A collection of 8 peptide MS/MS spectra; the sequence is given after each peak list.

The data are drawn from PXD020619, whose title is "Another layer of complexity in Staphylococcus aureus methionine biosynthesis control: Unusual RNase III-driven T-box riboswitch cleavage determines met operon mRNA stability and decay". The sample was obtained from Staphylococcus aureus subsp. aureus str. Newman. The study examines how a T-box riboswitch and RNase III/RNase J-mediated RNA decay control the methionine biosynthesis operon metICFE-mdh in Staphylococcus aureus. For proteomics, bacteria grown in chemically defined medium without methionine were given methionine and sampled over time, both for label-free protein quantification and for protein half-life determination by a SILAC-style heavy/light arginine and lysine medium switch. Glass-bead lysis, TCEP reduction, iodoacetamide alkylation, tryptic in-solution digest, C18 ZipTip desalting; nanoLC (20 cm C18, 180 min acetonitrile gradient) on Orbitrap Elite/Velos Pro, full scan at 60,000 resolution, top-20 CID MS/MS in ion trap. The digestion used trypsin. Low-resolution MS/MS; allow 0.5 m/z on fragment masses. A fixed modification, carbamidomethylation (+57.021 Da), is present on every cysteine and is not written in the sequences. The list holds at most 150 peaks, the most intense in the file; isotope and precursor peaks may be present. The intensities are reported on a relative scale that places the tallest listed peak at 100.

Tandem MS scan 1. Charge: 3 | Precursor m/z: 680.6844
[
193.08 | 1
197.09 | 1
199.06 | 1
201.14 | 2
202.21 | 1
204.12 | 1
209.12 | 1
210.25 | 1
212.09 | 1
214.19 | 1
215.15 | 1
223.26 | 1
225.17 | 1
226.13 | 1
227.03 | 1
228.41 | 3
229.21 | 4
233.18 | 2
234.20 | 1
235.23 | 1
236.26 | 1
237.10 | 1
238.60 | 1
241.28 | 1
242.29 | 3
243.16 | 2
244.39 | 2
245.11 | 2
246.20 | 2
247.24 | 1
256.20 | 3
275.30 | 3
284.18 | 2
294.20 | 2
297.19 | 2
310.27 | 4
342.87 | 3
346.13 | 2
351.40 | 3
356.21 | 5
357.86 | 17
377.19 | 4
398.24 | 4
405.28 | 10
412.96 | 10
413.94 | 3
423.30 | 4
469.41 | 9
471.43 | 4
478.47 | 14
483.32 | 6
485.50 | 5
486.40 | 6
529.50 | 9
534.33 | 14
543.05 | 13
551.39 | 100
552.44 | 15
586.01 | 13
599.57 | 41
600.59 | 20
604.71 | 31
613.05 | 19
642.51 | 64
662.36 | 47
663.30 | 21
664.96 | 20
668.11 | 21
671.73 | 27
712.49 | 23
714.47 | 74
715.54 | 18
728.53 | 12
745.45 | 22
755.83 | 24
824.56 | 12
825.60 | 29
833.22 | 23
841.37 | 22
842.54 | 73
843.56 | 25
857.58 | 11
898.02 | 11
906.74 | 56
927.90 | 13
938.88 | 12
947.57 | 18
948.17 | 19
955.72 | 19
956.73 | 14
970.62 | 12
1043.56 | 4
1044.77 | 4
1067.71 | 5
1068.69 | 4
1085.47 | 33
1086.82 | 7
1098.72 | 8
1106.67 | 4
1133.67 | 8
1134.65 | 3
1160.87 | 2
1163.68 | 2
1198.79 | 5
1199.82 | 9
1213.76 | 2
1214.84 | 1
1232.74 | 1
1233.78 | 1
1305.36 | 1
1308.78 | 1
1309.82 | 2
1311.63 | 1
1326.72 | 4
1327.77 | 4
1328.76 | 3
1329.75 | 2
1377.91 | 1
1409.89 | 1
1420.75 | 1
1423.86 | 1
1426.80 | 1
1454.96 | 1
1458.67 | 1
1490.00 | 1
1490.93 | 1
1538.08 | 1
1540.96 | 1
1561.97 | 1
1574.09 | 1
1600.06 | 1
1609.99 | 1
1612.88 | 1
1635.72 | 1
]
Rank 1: DIKNQIEDELQYPGHIK (firm, 99%)
Modifications: none
Explained intensity: 61%
Bonds covered: 11 of 16
Measured neutral mass: 2039.031 Da
Ions assigned: 551.39 is y5, 714.47 is y6, 842.54 is y7, 642.51 is y16^3+, 906.74 is y15^2+, 599.57 is b5 or b10^2+, 1085.47 is b9, 604.71 is y15^3+, 825.60 is y7-NH3, 843.56 is y7 13C, 712.49 is b6, 841.37 is b7, 745.45 is b12^2+, 664.96 is y11^2+, 955.72 is y8, 715.54 is y6 13C, 947.57 is b16^2+, 357.86 is y6^2+, 552.44 is y5 13C, 956.73 is y8 13C, 478.47 is y8^2+, 543.05 is y9^2+, 824.56 is y7-H2O or b7-NH3, 938.88 is b16-H2O^2+ or b16-NH3^2+, 1199.82 is y10, 1198.79 is b10, 471.43 is b4, 229.21 is b2, 1326.72 is b11, 242.29 is y2-H2O, 201.14 is a2

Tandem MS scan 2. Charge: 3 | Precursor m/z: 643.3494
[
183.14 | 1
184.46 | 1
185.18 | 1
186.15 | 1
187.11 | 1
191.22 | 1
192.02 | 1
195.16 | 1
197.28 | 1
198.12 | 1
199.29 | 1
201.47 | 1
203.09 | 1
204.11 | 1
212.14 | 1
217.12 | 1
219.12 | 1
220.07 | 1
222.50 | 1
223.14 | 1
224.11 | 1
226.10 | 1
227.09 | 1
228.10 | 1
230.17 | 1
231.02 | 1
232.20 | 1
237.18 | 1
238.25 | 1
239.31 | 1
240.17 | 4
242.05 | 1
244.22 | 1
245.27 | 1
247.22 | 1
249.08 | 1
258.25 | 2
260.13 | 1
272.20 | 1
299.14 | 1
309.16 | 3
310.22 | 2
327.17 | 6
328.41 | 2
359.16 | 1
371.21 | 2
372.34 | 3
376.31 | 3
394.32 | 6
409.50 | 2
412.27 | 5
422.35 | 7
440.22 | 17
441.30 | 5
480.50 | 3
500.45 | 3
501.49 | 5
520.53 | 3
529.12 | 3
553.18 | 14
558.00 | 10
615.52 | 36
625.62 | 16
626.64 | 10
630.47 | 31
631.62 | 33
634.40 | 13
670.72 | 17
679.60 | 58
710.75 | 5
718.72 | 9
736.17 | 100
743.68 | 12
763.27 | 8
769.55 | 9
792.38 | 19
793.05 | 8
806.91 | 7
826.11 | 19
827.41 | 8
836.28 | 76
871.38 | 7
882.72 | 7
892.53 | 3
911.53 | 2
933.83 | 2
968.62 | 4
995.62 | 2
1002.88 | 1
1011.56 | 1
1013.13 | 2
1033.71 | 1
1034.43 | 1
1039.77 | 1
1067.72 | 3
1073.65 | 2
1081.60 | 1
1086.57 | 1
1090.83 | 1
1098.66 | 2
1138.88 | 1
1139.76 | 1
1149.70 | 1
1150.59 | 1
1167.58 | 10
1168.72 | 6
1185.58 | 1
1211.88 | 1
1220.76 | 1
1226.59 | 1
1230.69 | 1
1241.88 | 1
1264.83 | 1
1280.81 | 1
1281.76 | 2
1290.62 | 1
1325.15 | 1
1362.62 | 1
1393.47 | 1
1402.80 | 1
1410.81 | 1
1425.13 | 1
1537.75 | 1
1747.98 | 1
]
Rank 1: EQSLLQDDKQIEQIIK (firm, 99%)
Modifications: none
Explained intensity: 68%
Bonds covered: 9 of 15
Measured neutral mass: 1927.026 Da
Ions assigned: 736.17 is y12^2+, 836.28 is y14^2+, 679.60 is y11^2+, 615.52 is y10^2+, 630.47 is y5, 792.38 is y13^2+, 826.11 is b14-H2O^2+, 670.72 is y11-H2O^2+, 440.22 is b4-H2O, 553.18 is b5-H2O, 743.68 is y6, 558.00 is y9^2+ or y14^3+, 1167.58 is b10-H2O, 769.55 is b13-H2O^2+, 827.41 is y14-H2O^2+ or y14-NH3^2+, 882.72 is b15-H2O^2+, 327.17 is b3-H2O, 1168.72 is b10-H2O 13C, 501.49 is y4, 240.17 is b2-H2O, 520.53 is b9-H2O^2+, 500.45 is y8^2+, 1281.76 is b11-NH3, 911.53 is b8-H2O

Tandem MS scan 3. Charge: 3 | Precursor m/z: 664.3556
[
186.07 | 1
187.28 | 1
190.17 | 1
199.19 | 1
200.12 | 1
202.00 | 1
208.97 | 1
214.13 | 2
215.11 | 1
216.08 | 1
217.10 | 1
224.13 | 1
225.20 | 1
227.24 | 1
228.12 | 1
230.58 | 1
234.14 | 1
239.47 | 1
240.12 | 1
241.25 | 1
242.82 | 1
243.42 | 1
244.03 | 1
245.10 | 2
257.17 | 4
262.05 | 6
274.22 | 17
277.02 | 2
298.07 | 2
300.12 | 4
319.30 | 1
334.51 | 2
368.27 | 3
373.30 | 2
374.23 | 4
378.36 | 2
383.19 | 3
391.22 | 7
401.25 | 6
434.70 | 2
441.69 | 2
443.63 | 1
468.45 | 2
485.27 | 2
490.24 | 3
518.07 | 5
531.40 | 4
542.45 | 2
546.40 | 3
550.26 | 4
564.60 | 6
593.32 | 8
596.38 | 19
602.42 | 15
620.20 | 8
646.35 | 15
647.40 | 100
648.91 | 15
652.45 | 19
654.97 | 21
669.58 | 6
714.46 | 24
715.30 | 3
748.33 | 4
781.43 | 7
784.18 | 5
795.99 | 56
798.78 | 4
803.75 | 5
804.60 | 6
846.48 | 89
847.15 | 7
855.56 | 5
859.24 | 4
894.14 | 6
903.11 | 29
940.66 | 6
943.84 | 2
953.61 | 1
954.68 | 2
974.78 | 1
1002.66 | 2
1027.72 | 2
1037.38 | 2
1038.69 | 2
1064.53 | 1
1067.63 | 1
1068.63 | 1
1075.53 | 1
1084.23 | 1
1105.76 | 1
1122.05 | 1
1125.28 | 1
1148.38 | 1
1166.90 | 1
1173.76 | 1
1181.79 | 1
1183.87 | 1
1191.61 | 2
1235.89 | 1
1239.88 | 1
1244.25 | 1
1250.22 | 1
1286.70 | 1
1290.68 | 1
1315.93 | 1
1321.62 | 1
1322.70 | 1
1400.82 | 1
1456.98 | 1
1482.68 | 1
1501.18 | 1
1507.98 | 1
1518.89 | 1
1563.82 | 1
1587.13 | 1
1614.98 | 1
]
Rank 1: DALTYIENCELPVVVKK (good, 90%)
Modifications: only the fixed ones
Explained intensity: 51%
Bonds covered: 8 of 16
Measured neutral mass: 1990.045 Da
Ions assigned: 846.48 is y14^2+, 795.99 is y13^2+, 903.11 is y15^2+, 714.46 is y12^2+, 596.38 is b10-H2O^2+, 652.45 is y6-NH3, 602.42 is y15^3+, 648.91 is y11-H2O^2+, 620.20 is y16-H2O^3+, 593.32 is y10^2+, 669.58 is y6, 401.25 is b4, 894.14 is y15-H2O^2+, 374.23 is y3, 300.12 is b3, 859.24 is b15^2+, 546.40 is b5-H2O, 383.19 is b4-H2O, 373.30 is a4, 1191.61 is b10-H2O

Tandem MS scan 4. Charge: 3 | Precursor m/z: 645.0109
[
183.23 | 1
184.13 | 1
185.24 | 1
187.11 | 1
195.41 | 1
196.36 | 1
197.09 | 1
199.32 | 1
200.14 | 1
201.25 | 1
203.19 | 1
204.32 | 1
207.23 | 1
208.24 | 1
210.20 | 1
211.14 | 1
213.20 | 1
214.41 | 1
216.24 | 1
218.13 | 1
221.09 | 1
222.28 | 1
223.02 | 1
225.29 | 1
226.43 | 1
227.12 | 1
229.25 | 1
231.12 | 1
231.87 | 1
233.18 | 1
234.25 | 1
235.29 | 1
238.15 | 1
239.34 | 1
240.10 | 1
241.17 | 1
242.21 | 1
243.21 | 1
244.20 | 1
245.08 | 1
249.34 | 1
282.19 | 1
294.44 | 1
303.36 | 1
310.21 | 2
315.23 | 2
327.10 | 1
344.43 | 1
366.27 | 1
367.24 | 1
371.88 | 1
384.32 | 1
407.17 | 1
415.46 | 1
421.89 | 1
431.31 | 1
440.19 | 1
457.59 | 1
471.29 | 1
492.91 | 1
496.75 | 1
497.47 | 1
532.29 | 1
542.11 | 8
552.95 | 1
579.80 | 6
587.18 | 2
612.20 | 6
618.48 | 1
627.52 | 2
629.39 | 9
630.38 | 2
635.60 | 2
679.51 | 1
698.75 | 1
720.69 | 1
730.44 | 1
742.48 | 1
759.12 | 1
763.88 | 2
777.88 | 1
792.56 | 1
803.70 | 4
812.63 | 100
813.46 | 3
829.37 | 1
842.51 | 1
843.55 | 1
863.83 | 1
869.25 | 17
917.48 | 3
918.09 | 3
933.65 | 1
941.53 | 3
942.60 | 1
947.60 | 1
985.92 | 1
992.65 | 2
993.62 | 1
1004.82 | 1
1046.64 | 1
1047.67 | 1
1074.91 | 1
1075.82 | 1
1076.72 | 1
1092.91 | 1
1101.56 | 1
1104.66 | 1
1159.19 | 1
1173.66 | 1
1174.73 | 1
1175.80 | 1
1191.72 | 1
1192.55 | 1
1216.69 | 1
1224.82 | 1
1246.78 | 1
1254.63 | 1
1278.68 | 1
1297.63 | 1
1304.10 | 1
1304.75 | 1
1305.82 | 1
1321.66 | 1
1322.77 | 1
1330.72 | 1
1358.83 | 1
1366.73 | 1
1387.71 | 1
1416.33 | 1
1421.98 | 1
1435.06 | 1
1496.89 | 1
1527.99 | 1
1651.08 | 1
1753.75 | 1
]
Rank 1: VPIPSGQYVYSLPNDRK (firm, 99%)
Modifications: none
Explained intensity: 72%
Bonds covered: 5 of 16
Measured neutral mass: 1932.011 Da
Ions assigned: 812.63 is y14^2+, 869.25 is y15^2+, 629.39 is y5, 542.11 is y14^3+, 612.20 is y16^3+, 579.80 is y15^3+, 803.70 is y14-H2O^2+, 941.53 is b9, 917.48 is y16^2+, 630.38 is y5 13C, 942.60 is b9 13C

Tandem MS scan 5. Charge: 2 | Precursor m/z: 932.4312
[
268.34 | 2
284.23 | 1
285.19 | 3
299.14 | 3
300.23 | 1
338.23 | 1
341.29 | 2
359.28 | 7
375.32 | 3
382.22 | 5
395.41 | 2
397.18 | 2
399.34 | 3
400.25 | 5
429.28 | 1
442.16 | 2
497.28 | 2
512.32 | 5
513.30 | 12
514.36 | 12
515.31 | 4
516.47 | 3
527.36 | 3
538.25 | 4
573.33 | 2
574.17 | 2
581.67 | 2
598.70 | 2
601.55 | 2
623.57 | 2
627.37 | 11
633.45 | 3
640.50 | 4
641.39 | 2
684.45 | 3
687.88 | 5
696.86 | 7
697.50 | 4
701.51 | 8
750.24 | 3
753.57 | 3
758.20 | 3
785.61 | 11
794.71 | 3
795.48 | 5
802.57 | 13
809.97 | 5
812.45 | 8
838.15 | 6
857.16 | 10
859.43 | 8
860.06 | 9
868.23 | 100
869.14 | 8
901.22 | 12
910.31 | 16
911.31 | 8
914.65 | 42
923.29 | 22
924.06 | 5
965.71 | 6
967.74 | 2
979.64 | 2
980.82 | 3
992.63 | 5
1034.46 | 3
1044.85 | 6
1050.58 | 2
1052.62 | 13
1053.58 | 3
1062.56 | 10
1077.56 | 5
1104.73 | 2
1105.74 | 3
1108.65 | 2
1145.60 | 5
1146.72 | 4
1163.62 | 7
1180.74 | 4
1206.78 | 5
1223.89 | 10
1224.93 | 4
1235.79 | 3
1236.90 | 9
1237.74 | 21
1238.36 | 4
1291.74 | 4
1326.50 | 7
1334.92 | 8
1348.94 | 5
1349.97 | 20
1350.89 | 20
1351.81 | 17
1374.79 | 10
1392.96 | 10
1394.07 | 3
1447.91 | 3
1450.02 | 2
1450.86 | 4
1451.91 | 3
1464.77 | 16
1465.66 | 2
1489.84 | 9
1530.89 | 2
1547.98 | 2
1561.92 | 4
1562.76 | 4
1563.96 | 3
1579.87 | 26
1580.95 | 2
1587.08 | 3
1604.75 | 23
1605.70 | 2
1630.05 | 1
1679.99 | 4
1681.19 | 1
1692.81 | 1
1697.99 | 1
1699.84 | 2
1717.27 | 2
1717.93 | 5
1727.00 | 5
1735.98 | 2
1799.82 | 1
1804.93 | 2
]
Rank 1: HFDLNGQSYTYYDLK (firm, 99%)
Modifications: none
Explained intensity: 30%
Bonds covered: 14 of 14
Measured neutral mass: 1862.848 Da
Ions assigned: 1579.87 is y13, 1604.75 is b13, 923.29 is parent-H2O^2+, 1237.74 is y10, 1464.77 is y12, 802.57 is y6, 1052.62 is y8, 513.30 is b4, 627.37 is b5, 1062.56 is b9, 1489.84 is b12, 812.45 is b7, 701.51 is y5, 965.71 is y7, 1717.93 is b14, 1727.00 is y14, 382.22 is b3-H2O, 400.25 is b3, 795.48 is b7-NH3, 1145.60 is b10-H2O, 538.25 is y4, 1180.74 is y9, 1053.58 is y8 13C, 285.19 is b2, 375.32 is y3, 1465.66 is y12 13C, 1605.70 is b13 13C, 1580.95 is y13 13C, 1699.84 is b14-H2O

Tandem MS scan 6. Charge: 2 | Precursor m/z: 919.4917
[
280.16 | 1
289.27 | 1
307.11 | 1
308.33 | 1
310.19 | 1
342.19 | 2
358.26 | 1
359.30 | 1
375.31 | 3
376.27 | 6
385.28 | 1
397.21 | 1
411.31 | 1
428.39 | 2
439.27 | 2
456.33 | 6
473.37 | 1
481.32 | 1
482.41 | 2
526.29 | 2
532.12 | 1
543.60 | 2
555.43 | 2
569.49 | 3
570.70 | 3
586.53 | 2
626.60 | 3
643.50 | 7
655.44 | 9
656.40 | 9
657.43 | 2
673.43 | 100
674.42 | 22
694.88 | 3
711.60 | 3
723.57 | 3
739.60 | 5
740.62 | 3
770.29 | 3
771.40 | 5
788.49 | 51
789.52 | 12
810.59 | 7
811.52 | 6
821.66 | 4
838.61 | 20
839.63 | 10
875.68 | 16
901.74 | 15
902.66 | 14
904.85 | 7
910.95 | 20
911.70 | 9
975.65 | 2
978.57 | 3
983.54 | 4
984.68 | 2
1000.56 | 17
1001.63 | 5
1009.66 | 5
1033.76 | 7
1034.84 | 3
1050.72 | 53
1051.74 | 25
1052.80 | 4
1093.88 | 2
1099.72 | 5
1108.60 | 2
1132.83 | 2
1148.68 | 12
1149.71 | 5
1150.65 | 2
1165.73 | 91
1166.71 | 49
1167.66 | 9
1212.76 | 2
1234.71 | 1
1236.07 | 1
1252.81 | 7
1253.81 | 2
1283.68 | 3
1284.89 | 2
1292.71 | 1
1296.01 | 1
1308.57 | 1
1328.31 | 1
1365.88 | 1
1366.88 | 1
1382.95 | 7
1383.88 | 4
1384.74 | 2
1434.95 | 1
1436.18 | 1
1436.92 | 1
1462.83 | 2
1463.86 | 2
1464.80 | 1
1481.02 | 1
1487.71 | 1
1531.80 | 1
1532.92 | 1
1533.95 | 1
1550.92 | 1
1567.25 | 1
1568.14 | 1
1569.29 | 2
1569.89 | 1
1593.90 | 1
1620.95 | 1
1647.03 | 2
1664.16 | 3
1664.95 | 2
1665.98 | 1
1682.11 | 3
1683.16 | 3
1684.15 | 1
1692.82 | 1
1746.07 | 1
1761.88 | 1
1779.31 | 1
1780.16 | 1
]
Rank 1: RLGEVALVPDDSPISNR (firm, 99%)
Modifications: none
Explained intensity: 75%
Bonds covered: 10 of 16
Measured neutral mass: 1836.969 Da
Ions assigned: 673.43 is y6, 1165.73 is b11, 1050.72 is b10, 788.49 is y7, 1166.71 is b11 13C, 1051.74 is b10 13C, 674.42 is y6 13C, 838.61 is b8, 1000.56 is y9, 1148.68 is b11-NH3, 789.52 is y7 13C, 839.63 is b8 13C, 656.40 is y6-NH3, 655.44 is y6-H2O, 810.59 is a8, 1252.81 is b12, 1382.95 is y13, 1033.76 is b10-NH3, 376.27 is y3, 456.33 is b4, 1149.71 is b11-NH3 13C, 739.60 is b7, 771.40 is y7-NH3, 1001.63 is y9 13C, 1099.72 is y10, 821.66 is b8-NH3, 1383.88 is y13 13C, 983.54 is y9-NH3, 711.60 is a7, 1034.84 is b10-NH3 13C, 626.60 is b6, 569.49 is y5-NH3, 1682.11 is y16, 1283.68 is y12, 740.62 is b7 13C, 1683.16 is y16 13C, 586.53 is y5, 1212.76 is y11, 657.43 is y6-NH3 13C, 439.27 is b4-NH3, 1647.03 is b16-NH3, 1462.83 is b14, 1463.86 is b14 13C, 1253.81 is b12 13C, 984.68 is y9-NH3 13C

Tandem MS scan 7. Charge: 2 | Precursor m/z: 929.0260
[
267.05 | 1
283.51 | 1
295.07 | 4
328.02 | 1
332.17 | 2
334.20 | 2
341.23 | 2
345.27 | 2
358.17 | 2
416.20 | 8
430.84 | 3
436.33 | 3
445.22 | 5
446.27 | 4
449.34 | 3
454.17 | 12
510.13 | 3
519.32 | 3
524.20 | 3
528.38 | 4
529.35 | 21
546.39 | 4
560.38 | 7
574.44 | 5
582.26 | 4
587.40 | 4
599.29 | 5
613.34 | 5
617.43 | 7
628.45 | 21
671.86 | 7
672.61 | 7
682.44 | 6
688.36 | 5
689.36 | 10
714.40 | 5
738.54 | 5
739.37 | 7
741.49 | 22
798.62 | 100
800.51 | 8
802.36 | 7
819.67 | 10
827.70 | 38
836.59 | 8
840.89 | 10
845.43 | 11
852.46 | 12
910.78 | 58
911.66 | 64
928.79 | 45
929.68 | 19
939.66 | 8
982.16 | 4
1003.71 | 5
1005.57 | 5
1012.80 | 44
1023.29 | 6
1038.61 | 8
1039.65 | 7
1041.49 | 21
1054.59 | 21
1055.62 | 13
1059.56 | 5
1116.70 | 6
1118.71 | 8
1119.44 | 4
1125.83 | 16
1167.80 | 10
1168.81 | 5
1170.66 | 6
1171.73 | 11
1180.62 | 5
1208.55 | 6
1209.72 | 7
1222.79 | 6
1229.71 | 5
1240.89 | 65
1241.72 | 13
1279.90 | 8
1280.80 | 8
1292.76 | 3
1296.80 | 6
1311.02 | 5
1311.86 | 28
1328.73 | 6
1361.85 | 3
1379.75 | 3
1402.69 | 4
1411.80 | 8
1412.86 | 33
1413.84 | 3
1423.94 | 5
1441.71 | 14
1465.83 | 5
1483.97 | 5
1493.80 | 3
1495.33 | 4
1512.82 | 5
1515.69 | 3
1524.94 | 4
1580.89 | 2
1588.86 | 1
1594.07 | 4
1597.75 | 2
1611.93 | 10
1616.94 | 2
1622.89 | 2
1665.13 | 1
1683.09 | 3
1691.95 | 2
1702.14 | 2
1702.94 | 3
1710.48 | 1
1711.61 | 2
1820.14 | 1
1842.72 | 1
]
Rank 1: ASTNATADLTIGLVLAVAR (firm, 99%)
Modifications: none
Explained intensity: 50%
Bonds covered: 15 of 18
Measured neutral mass: 1856.037 Da
Ions assigned: 798.62 is y8, 1240.89 is y12, 911.66 is y9, 1012.80 is y10, 1412.86 is y14, 1311.86 is y13, 741.49 is y7, 628.45 is y6, 529.35 is y5, 1041.49 is b11-H2O, 1125.83 is y11, 1441.71 is b15, 1241.72 is y12 13C, 845.43 is b9, 1611.93 is b17, 416.20 is y4, 617.43 is b7, 1116.70 is b12, 1222.79 is y12-H2O, 1328.73 is b14, 1059.56 is b11, 714.40 is b8-H2O, 599.29 is b7-H2O, 1465.83 is y15-H2O, 445.22 is b5, 1423.94 is b15-H2O, 1229.71 is b13, 1512.82 is b16, 1483.97 is y15, 528.38 is b6-H2O, 546.39 is b6, 1683.09 is b18, 345.27 is y3, 1580.89 is y16-NH3

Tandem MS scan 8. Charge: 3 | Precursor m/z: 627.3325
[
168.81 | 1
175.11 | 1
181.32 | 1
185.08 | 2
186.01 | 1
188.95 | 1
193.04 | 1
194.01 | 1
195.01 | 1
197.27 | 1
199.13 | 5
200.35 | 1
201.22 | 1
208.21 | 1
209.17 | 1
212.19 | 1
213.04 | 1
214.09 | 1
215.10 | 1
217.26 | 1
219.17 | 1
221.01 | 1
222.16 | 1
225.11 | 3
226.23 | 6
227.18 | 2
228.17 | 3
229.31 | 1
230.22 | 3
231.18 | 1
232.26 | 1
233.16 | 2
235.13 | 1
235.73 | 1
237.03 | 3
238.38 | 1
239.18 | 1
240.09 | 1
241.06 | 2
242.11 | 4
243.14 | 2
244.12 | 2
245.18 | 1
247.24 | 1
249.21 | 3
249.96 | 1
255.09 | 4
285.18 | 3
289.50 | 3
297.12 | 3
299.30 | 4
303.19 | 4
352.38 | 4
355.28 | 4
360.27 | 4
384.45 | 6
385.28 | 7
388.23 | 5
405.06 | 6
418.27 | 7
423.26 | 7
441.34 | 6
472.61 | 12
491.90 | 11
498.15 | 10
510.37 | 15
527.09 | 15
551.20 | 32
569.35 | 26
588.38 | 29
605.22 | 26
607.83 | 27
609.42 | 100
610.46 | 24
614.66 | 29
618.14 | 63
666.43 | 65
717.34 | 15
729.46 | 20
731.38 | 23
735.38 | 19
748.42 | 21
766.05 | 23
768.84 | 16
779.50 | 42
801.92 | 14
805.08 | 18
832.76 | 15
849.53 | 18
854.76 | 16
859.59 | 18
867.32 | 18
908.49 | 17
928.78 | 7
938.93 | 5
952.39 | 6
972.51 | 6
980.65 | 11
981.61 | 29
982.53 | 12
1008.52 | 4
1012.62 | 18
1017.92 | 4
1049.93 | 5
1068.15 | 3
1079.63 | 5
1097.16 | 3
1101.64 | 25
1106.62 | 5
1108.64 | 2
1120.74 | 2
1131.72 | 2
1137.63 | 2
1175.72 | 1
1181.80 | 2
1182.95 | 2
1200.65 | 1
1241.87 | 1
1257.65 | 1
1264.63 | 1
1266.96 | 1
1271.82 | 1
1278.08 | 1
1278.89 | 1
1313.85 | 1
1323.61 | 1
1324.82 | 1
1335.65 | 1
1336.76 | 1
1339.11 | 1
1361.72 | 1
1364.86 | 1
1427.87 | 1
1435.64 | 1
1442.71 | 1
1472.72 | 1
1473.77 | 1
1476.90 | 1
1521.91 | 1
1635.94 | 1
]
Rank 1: AAELADKCIEIGVSYLK (firm, 99%)
Modifications: only the fixed ones
Explained intensity: 43%
Bonds covered: 10 of 16
Measured neutral mass: 1878.976 Da
Ions assigned: 609.42 is y5, 666.43 is y6, 779.50 is y7, 551.20 is b10^2+, 607.83 is b11^2+, 1101.64 is b10, 610.46 is y5 13C, 748.42 is y13^2+, 729.46 is b14^2+, 867.32 is b16^2+, 805.08 is y14^2+, 859.59 is b8, 908.49 is y8, 510.37 is y4, 801.92 is b15-H2O^2+, 423.26 is y3, 385.28 is b4, 972.51 is b9, 244.12 is a3